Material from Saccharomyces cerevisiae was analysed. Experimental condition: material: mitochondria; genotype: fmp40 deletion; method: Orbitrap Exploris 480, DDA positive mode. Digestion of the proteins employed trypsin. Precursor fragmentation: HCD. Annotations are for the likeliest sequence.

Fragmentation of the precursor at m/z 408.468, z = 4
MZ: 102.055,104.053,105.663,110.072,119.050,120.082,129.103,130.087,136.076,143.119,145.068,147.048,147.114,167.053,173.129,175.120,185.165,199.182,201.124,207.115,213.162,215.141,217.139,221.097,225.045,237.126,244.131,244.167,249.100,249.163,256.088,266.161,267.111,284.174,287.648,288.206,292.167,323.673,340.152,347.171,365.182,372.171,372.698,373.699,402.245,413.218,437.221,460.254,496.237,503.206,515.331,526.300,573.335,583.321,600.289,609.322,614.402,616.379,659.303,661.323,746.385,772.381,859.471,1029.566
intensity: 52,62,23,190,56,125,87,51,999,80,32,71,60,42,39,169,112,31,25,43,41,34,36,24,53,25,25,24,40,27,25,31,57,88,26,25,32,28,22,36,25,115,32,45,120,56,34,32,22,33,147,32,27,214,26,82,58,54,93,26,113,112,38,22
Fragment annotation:
102.06	Imm-E
104.05	Imm-M
110.07	Imm-H
129.10	y1-H2O+
130.09	y1-NH3+
136.08	Imm-Y
147.11	y1+
207.12	y3++
249.10	internal-EH-H2O
266.16	y2-H2O+
267.11	internal-EH
284.17	y2+
292.17	y5++
365.18	y6-NH3++
372.17	b3+
373.70	y6++
413.22	y3+
437.22	internal-GIEH
503.21	b4+
526.30	y4+
583.32	y5+
659.30	b6+
746.39	y6+
772.38	b7+
859.47	y7+
1029.57	y9+
Sequence: YAHMVGLLYGIEHK
ID confidence: confident, 99%
Modifications: none
Bond coverage: 11 of 13
Source protein: Small ribosomal subunit protein mS27 (MRP13, P12686)
Position in protein: 156-169
Observed mass: 1629.843 Da
Residues the ladder does not order: Y1-H3